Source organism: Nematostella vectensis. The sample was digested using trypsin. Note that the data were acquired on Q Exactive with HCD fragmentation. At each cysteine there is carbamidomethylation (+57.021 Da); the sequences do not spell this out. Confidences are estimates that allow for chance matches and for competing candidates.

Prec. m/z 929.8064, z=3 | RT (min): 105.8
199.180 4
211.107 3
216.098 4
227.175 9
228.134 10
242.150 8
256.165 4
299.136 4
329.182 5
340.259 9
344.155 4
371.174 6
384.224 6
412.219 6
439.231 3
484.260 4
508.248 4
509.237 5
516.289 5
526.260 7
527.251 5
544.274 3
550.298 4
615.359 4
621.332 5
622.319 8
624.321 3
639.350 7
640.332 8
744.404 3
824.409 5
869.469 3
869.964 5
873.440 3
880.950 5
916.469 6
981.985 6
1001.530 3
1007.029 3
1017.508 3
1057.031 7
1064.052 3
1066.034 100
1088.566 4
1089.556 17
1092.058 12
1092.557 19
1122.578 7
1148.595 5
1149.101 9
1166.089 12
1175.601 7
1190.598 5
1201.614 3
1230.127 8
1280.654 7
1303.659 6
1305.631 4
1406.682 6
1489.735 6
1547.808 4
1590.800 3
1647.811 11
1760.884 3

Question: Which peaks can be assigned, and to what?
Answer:
516.289 → y5
615.359 → y6
744.404 → y7
873.440 → y8
1001.530 → y9
1088.566 → y10
1175.601 → y11
1303.659 → y12
1489.735 → y13
1590.800 → y14
1647.811 → y15
824.409 → y15²⁺
1760.884 → y16
880.950 → y16²⁺
916.469 → y17²⁺
981.985 → y18²⁺
1017.508 → y19²⁺
1066.034 → y20²⁺
1122.578 → y21²⁺
1166.089 → y22²⁺
1201.614 → y23²⁺
1230.127 → y24²⁺
1280.654 → y25²⁺
228.134 → b2
329.182 → b3
544.274 → b6
1057.031 → y20-H2O²⁺
211.107 → b2-NH3
439.231 → b5-H2O
526.260 → b6-H2O
527.251 → b6-NH3
639.350 → b7-H2O
640.332 → b7-NH3
216.098 → NT internal
242.150 → ALG internal
344.155 → NTGA internal
371.174 → PAMA internal
484.260 → PAMAL internal

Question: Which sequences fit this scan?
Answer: {"LNTGASIPAMALGTWQSSKEEVGNAVR": "almost certain, 99%"}

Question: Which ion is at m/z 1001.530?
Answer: m/z: 1001.530 | Ion: y9 | Description: the last 9 residues (KEEVGNAVR), charge 1+

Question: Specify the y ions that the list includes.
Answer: y5, y6, y7, y8, y9, y10, y11, y12, y13, y14, y15, y16, y17, y18, y19, y20, y21, y22, y23, y24 and y25.